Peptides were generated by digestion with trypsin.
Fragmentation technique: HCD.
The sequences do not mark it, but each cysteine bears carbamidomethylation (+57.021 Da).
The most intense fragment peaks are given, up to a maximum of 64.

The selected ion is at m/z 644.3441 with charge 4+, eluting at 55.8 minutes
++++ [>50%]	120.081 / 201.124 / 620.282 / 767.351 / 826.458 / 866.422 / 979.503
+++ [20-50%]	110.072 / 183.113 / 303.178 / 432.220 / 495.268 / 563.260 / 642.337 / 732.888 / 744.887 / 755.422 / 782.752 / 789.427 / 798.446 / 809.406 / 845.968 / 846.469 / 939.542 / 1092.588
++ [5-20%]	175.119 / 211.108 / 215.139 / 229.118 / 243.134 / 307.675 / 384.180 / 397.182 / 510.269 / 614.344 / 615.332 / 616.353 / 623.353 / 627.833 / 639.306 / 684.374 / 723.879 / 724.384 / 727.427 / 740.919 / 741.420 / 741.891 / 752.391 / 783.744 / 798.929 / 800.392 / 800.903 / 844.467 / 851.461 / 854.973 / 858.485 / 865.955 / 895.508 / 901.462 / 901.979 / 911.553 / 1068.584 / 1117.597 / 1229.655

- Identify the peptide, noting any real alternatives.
  EVAGRFLALEASTHLLVFGMEQR (confidence 99%)

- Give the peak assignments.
  110.072  imm. H
120.081  imm. F
175.119  y1
201.124  a2
211.108  b2-18
215.139  int(LE-28)
229.118  b2
243.134  int(LE)
303.178  y2
384.180  y6^2
397.182  int(ASTH)
432.220  y3
495.268  b5-18
563.260  y4
615.332  y10^2
620.282  y5
642.337  b6-18
732.888  b14-18^2
741.891  b14^2
744.887  y13^2
755.422  b7-18
767.351  y6
782.752  y21^3
789.427  b15-18^2
800.903  y14-17^2
809.406  y14^2
826.458  b8-18
844.467  b8
845.968  b16-18^2
846.469  b16-17^2
854.973  b16^2
865.955  y15^2
866.422  y7
895.508  b17-18^2
901.462  y16^2
939.542  b9-18
979.503  y8
1068.584  b10-18
1092.588  y9
1229.655  y10

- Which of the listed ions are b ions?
  b2, b8, b14 and b16.